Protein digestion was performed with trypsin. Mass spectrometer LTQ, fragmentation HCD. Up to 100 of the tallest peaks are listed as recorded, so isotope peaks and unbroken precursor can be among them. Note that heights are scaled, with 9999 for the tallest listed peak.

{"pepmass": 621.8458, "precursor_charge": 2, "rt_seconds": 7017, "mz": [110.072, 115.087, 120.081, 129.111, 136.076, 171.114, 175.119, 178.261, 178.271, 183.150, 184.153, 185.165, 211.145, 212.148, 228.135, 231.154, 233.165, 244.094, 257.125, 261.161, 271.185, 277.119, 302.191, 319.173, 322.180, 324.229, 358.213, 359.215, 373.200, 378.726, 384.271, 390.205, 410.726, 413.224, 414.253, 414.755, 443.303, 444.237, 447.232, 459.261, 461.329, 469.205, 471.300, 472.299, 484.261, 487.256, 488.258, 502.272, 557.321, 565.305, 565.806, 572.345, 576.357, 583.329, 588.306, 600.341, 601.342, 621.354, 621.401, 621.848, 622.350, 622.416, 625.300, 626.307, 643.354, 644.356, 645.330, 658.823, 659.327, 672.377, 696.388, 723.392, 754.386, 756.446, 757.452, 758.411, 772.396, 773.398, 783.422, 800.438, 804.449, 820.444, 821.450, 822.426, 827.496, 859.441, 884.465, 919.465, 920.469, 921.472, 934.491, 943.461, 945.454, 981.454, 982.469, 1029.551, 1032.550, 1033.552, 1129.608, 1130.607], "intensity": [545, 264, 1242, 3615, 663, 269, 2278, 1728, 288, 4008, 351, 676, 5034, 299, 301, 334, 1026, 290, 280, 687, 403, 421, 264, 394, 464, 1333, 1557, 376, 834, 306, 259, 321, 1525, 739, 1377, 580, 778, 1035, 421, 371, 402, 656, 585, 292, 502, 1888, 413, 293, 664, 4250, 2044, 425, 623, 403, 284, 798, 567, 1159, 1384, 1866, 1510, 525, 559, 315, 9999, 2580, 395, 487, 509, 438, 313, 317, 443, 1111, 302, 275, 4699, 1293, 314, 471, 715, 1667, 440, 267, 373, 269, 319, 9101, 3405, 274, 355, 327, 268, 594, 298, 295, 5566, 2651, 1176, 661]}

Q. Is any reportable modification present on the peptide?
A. Negative.

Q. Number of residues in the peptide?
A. Number of residues: 11.

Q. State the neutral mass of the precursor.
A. A neutral mass of 1241.677 Da follows from (m/z − 1.00728) × 2.

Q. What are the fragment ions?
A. Imm-F = 120.081, y(1) = 175.119, a(2) = 183.150, a(2) isotope = 184.153, b(2) = 211.145, b(2) isotope = 212.148, VQ internal = 228.135, LF-CO internal = 233.165, LF internal = 261.161, FE internal = 277.119, y(3) = 319.173, y(6)^2 = 322.180, b(3) = 324.229, PLF internal = 358.213, PLF internal isotope = 359.215, LFE internal = 390.205, a(4) = 443.303, y(4) = 447.232, b(4) = 471.300, b(4) isotope = 472.299, PLFE internal = 487.256, PLFE internal isotope = 488.258, y(10)^2 = 565.305, y(10)^2 isotope = 565.806, a(5) = 572.345, b(5) = 600.341, b(5) isotope = 601.342, precursor^2 = 621.848, precursor^2 isotope = 622.350, y(6) = 643.354, y(6) isotope = 644.356, y(7)-H2O = 754.386, y(7) = 772.396, y(7) isotope = 773.398, y(8) = 919.465, y(8) isotope = 920.469, y(8) 2nd isotope = 921.472, y(9) = 1032.550, y(9) isotope = 1033.552, y(10) = 1129.608, y(10) isotope = 1130.607

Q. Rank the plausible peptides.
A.
1. LPLFEPVQSGR (99%)

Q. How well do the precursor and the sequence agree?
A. The mass error is +0.2 ppm, as the calculated m/z is 621.8457.

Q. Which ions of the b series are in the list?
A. b2, b3, b4 and b5.